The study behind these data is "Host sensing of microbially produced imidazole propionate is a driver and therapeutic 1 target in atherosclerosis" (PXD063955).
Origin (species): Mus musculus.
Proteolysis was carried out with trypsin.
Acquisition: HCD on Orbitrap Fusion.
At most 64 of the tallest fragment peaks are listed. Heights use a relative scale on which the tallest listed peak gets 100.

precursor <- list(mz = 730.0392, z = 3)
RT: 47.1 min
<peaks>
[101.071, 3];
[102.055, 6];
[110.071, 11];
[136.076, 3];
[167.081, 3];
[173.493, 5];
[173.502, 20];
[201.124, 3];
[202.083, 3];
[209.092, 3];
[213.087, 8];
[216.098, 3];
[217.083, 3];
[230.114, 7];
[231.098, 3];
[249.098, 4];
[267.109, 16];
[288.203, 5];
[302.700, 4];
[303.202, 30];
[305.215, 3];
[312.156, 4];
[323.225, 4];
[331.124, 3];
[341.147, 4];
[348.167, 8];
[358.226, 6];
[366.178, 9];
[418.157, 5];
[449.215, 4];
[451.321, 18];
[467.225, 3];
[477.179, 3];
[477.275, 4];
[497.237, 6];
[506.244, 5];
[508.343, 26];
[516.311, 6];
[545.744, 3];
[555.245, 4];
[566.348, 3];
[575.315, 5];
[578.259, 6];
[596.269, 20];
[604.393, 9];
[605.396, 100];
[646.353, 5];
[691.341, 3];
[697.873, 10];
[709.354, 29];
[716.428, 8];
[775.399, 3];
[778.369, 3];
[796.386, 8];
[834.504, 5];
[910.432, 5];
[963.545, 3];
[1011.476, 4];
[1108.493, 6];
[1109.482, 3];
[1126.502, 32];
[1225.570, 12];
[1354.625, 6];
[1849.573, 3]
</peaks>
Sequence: HEVTEISNTDVETQPGK(tmtpro) [0.99]
Chemical formula: C86[13C]7H151N23[15N]2O35
Calculated mass: 2187.0980 Da
Explained intensity: 79%
Bond coverage: 14 of 16
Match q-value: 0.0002
Protein match: AHNAK nucleoprotein (Ahnak, E9Q616)
Species: Mus musculus
Order taken from the database: H1-E2, T13-Q14
Explained peaks: 451.321 is y1, 508.343 is y2, 605.396 is y3, 303.202 is y3++, 834.504 is y5, 963.545 is y6, 267.109 is b2, 366.178 is b3, 467.225 is b4, 596.269 is b5, 709.354 is b6, 796.386 is b7, 910.432 is b8, 1011.476 is b9, 506.244 is b9++, 1126.502 is b10, 1225.570 is b11, 1354.625 is b12, 716.428 is y4-NH3, 249.098 is b2-H2O, 348.167 is b3-H2O, 449.215 is b4-H2O, 578.259 is b5-H2O, 691.341 is b6-H2O, 778.369 is b7-H2O, 497.237 is b9-H2O++, 1108.493 is b10-H2O, 1109.482 is b10-NH3, 555.245 is b10-NH3++, 201.124 is int(VT), 202.083 is int(SN), 213.087 is int(TE-H2O), 216.098 is int(NT), 217.083 is int(TD), 230.114 is int(TQ), 231.098 is int(TE), 331.124 is int(NTD), 418.157 is int(SNTD), 101.071 is imm(Q), 102.055 is imm(E), 110.071 is imm(H), 305.215 is tag ion